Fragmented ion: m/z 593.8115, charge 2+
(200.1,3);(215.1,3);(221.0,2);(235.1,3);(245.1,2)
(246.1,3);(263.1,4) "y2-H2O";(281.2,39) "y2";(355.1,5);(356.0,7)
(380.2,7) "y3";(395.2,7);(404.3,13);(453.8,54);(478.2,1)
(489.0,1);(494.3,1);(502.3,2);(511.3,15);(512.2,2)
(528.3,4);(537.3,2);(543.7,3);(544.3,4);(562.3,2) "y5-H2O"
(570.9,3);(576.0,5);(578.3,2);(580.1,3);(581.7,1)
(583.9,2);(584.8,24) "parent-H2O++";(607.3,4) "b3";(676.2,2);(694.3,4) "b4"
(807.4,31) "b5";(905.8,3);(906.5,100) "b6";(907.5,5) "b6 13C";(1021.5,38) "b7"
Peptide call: (tmt)-TFESLVDF (99%)
Modifications: a TMT 6/10/11-plex tag on the N-terminus; Error: -3.0 ppm; Share of listed intensity explained: 62%; Bonds covered: 5 of 7

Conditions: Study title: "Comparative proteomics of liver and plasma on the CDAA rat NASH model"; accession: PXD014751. Derived from Rattus norvegicus. Sample details: strain: Han Wistar (RjHan:WI); time: 12 weeks on diet; diet: CDAA and CSAA animals mixed in one TMT plex. Peptides were produced with trypsin as the protease. Mass spectrometer: Orbitrap Fusion Lumos. Fragmentation method: CID. The fragment scans are low resolution (about ±0.5 m/z).